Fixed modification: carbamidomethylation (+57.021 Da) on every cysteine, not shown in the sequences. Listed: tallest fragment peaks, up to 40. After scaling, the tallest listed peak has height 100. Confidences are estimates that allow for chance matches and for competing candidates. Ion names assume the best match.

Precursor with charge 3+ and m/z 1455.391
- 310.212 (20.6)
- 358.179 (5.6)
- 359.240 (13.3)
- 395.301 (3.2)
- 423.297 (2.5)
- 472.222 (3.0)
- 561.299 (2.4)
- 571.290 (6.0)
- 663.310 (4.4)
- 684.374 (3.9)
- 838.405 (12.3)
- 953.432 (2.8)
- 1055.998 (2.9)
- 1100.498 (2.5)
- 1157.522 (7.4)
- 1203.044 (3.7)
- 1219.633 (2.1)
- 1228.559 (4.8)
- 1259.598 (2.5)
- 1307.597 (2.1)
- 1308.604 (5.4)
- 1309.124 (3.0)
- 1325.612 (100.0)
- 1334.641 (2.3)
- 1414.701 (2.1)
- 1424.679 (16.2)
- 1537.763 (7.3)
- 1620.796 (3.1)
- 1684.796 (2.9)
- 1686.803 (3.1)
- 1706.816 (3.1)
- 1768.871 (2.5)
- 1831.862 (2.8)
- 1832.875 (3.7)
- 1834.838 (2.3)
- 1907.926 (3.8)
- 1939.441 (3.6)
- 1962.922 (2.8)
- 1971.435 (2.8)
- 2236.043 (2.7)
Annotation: 359.240 (y3) | 561.299 (y5) | 838.405 (y7) | 953.432 (y8) | 1100.498 (y9) | 1157.522 (y10) | 1228.559 (y11) | 1325.612 (y12) | 663.310 (y12(2+)) | 1424.679 (y13) | 1537.763 (y14) | 1684.796 (y15) | 1831.862 (y16) | 2236.043 (y19) | 1971.435 (y36(2+)) | 310.212 (b3) | 423.297 (b4) | 1307.597 (y12-H2O) | 1620.796 (y15-CH4SO) | 1962.922 (y36-NH3(2+)) | 395.301 (a4) | 358.179 (int. PLM[+15.9949]) | 472.222 (int. PLM[+15.9949]N) | 571.290 (int. PLM[+15.9949]NV) | 684.374 (int. PLM[+15.9949]NVI) | 1832.875 (y16+i)
Interpretation: VLPIPLM[+15.9949]NVINGGVHADSGLDFQEFM[+15.9949]IVPAGFDNYSDALR, probability 0.90
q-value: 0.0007 | Protein match: Enolase (eno, B5Y9E0) | Residues: 145-184 | Protein's organism: Coprothermobacter proteolyticus | Neutral mass: 4363.151 Da

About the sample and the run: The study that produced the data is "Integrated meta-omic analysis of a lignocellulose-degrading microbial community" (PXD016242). The digestion used trypsin. The measurements used Q Exactive as the mass spectrometer and HCD for fragmentation.